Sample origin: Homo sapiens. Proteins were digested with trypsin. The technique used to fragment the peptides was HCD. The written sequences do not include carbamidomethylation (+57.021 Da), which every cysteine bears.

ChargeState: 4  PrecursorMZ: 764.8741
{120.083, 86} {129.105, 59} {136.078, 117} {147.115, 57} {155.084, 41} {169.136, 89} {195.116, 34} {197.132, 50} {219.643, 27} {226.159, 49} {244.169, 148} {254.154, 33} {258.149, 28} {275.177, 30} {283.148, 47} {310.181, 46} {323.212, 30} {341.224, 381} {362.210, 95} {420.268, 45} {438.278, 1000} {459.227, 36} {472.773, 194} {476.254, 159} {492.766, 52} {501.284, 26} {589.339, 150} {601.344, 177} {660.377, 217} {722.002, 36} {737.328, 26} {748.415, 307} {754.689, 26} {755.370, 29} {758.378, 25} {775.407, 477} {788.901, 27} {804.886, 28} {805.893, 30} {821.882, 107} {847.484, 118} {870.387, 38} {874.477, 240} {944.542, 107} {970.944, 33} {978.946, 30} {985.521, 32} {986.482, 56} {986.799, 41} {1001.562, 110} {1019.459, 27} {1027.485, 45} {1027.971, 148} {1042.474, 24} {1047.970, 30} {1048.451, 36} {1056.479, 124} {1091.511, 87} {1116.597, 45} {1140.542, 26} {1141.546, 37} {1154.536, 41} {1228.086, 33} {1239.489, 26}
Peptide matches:
* (+43.01)-SRFWKHEWEKHGTCAAQVDALNSQK (confidence 90%)
Mods: carbamylation on the N-terminus; Molecular formula: C133H198N42O40S; Theoretical neutral mass: 3055.4471 Da; Mass error: +6.6 ppm; Bonds covered: 8 of 24; Protein: Ribonuclease T2 (RNASET2, O00584); Residues: 108-132; Taxon: Homo sapiens; Precursor neutral mass: 3055.467 Da; Order not shown by the fragments: S1-Q17
Identified fragments: y1 +K at 147.115 | y2 +Q at 275.177 | y3 +S at 362.210 | y4 +N at 476.254 | y5 +L at 589.339 | y6 +A at 660.377 | y7 +D at 775.407 | y8 +V at 874.477 | b18²⁺ at 1141.546 | y1-H2O at 129.105 | y2-NH3 at 258.149 | y4-NH3 at 459.227 | y7-NH3 at 758.378 | y9-H2O²⁺ at 492.766 | b11-H2O²⁺ at 788.901 | immonium F at 120.083